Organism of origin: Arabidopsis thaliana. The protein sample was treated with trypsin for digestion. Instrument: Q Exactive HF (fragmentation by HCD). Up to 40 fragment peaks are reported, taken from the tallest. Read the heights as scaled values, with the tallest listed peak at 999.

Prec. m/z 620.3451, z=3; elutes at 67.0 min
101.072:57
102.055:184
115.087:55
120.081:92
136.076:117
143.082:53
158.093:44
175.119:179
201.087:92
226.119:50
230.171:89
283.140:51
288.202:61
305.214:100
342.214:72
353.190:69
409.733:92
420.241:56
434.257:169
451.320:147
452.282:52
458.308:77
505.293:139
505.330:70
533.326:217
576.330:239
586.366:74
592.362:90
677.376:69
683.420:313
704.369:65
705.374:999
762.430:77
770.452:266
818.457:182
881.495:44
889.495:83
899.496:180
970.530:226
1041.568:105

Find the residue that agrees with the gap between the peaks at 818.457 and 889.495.
The interval measures 71.038 and matches alanine (A), residue mass 71.037.

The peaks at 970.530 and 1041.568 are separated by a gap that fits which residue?
Here the gap is 71.038, a match for alanine (A) with its residue mass of 71.037.

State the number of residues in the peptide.
Peptide length = 15 residues.

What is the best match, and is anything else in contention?
#1 [TMTpro]-EAAELAAESPQGILR [99%]

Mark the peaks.
  175.119 y1
  288.202 y2
  458.308 y4
  586.366 y5
  683.420 y6
  342.214 y6(2+)
  770.452 y7
  899.496 y8
  970.530 y9
  1041.568 y10
  434.257 b1
  505.293 b2
  576.330 b3
  705.374 b4
  818.457 b5
  889.495 b6
  158.093 y1-17
  677.376 a4
  115.087 AA-28 internal
  143.082 AA internal
  201.087 AE internal
  226.119 PQ internal
  283.140 PQG internal
  101.072 Q immonium
  102.055 E immonium
  305.214 intact tag

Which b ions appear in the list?
b1, b2, b3, b4, b5 and b6.

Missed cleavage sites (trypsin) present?
Missed sites: 0.